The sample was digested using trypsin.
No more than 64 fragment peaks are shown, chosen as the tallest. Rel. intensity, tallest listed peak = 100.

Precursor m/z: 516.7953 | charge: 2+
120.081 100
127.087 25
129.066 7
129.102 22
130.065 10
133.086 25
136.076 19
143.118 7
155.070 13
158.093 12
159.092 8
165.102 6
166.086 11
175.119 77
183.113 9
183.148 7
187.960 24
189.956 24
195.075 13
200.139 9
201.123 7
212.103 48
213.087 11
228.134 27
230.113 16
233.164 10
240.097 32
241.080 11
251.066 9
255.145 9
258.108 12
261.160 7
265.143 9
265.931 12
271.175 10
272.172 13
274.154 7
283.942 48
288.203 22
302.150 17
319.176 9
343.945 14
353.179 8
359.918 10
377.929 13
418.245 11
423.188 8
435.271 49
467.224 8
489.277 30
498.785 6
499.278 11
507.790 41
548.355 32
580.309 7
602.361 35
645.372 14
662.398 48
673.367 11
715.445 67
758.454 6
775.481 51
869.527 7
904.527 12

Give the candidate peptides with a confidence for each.
QELNIFLR
Conf.: 0.99

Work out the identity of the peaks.
- 120.081: F immonium
- 175.119: y1
- 775.481: y6
- 435.271: y3
- 662.398: y5
- 507.790: precursor-H2O^2+
- 240.097: b2-H2O
- 548.355: y4
- 228.134: internal LN
- 288.203: y2
- 230.113: a2
- 645.372: y5-NH3
- 904.527: y7
- 158.093: y1-NH3
- 258.108: b2
- 418.245: y3-NH3
- 241.080: b2-NH3
- 271.175: y2-NH3
- 233.164: internal IF-CO
- 200.139: internal LN-CO
- 467.224: b4-H2O
- 353.179: b3-H2O
- 261.160: internal IF
- 580.309: b5-H2O
- 758.454: y6-NH3

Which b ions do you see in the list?
b2.